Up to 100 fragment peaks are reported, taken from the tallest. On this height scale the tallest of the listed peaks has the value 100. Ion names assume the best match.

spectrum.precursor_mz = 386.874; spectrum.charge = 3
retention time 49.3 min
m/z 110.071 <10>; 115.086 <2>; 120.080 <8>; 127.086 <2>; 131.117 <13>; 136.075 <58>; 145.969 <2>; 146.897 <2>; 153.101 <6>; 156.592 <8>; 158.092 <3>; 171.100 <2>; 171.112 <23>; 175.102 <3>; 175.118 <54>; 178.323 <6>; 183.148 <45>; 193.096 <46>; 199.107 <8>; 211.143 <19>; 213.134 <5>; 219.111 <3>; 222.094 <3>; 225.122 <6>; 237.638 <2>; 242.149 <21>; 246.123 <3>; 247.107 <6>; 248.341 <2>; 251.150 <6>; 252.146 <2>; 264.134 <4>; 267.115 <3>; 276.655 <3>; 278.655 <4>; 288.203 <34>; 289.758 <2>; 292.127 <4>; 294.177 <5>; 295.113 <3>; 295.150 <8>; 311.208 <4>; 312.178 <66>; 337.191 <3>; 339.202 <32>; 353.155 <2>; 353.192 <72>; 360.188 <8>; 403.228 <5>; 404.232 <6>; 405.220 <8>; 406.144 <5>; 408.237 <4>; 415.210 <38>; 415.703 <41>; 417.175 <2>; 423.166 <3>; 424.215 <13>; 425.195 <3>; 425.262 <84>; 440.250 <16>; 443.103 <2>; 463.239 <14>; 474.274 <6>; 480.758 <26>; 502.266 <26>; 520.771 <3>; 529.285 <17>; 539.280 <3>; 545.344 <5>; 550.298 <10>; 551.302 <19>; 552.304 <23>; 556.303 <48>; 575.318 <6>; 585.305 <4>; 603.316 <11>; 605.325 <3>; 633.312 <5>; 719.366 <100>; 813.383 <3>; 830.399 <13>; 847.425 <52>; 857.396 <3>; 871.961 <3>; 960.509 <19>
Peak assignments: 110.071 immonium H, 136.075 immonium Y, 156.592 y2²⁺, 158.092 y1-NH3, 171.112 a2, 175.118 y1, 183.148 int PL-CO, 199.107 b2, 211.143 int PL, 213.134 y3²⁺, 242.149 int LQ, 251.150 int LH, 264.134 int QY-CO, 267.115 int YM-CO, 278.655 y4²⁺, 292.127 int QY, 295.113 int YM, 295.150 y2-NH3, 312.178 y2, 339.202 int PLQ, 353.192 y8³⁺, 360.188 y5²⁺, 408.237 y3-NH3, 415.703 y6-NH3²⁺, 423.166 int QYM, 424.215 y6²⁺, 425.262 y3, 440.250 b4, 480.758 y7²⁺, 502.266 int PLQY, 520.771 y8-NH3²⁺, 529.285 y8²⁺, 539.280 y4-NH3, 556.303 y4, 575.318 a5, 585.305 b5-H2O, 603.316 b5, 719.366 y5, 960.509 y7
Peptide matches: {"TPLQYMLHR": "99%"}
Modified residues: none
Formula: C52H83N15O13S
Intensity explained: 69%
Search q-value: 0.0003
Neutral mass: 1157.600 Da
Residues the ladder does not order: none

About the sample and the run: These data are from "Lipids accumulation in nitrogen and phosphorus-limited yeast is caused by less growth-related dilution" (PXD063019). Organisms in this study: Yarrowia lipolytica and Rhodotorula toruloides. The sample: strain: IFO0880; material: cells; method: label-free data-dependent acquisition, Orbitrap Fusion Lumos. The peptides come from proteins digested with trypsin. Ion dissociation was performed by HCD.